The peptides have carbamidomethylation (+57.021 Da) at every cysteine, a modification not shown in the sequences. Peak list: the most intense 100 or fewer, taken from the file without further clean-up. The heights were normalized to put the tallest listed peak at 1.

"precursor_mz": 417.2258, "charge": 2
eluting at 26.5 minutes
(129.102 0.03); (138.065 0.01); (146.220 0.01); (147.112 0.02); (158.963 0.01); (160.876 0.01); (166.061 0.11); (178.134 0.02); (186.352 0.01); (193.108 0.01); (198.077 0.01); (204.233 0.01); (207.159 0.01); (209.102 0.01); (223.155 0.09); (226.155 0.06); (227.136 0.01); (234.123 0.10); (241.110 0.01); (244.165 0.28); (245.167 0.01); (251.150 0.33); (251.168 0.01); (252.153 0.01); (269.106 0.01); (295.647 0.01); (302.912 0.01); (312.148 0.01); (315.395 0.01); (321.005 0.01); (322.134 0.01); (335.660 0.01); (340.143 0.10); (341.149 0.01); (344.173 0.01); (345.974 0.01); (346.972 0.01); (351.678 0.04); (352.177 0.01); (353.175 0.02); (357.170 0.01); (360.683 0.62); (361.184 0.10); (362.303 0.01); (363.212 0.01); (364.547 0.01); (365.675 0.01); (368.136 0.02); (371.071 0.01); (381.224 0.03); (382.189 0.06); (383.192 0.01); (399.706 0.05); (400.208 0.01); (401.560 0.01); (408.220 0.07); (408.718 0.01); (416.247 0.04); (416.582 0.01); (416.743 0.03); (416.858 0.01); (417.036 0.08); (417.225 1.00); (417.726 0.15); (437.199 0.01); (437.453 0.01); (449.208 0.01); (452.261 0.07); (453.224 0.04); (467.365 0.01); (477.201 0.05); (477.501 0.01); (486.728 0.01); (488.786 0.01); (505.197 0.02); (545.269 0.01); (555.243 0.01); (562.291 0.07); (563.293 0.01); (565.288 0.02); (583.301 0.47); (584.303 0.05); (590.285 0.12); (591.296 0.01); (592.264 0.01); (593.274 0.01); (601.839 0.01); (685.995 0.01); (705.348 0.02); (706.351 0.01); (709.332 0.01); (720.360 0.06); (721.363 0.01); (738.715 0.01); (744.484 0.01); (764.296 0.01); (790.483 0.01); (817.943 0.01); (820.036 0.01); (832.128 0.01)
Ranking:
1. LHMAHPK: almost certain
Modifications: none
Molecular formula: C37H60N12O8S
Theoretical neutral mass: 832.4378 Da
Precursor mass error: -0.9 ppm
Cleavages seen: 6 of 6
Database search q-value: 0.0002
From protein: Pre-mRNA-splicing factor spp42 (spp42, O14187)
Protein's organism: Schizosaccharomyces pombe
Precursor neutral mass: 832.437 Da
Order taken from the database: none
Fragment assignments:
| m/z | ion |
|---|---|
| 417.225 | precursor^2+ |
| 360.683 | y6^2+ |
| 583.301 | y5 |
| 251.150 | b2 |
| 244.165 | y2 |
| 417.726 | precursor^2+ isotope |
| 590.285 | b5 |
| 340.143 | internal-HMA |
| 361.184 | y6^2+ isotope |
| 223.155 | a2 |
| 562.291 | a5 |
| 408.220 | precursor-H2O^2+ |
| 452.261 | y4 |
| 382.189 | b3 |
| 720.360 | y6 |
| 226.155 | y2-H2O |
| 584.303 | y5 isotope |
| 477.201 | internal-HMAH |
| 453.224 | b4 |
| 381.224 | y3 |
| 129.102 | y1-H2O |
| 147.112 | y1 |
| 269.106 | internal-HM |
| 252.153 | b2 isotope |
| 245.167 | y2 isotope |
| 563.293 | a5 isotope |
| 295.647 | b5^2+ |
| 209.102 | internal-AH |
| 721.363 | y6 isotope |
| 241.110 | internal-HM-CO |
| 344.173 | b6^2+ |
| 383.192 | b3 isotope |
| 341.149 | internal-HMA isotope |
| 363.212 | y3-H2O |
| 437.199 | internal-MAHP |
| 227.136 | y2-NH3 |

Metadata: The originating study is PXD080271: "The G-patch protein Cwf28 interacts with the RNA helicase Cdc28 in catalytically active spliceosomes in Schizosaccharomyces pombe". Source organism: Schizosaccharomyces pombe. Recorded for this sample: strain: h- cwf28-TAP::KanMX4; genotype: Cwf28 C-terminally TAP-tagged; material: tandem affinity purification eluate from cells; treatment: bait: Cwf28-TAP; medium: YE + 5S, 32 °C; extract: tandem affinity purification, tryptic digest. The protein sample was treated with trypsin for digestion. Note that the data were acquired on LTQ Orbitrap Elite with HCD fragmentation.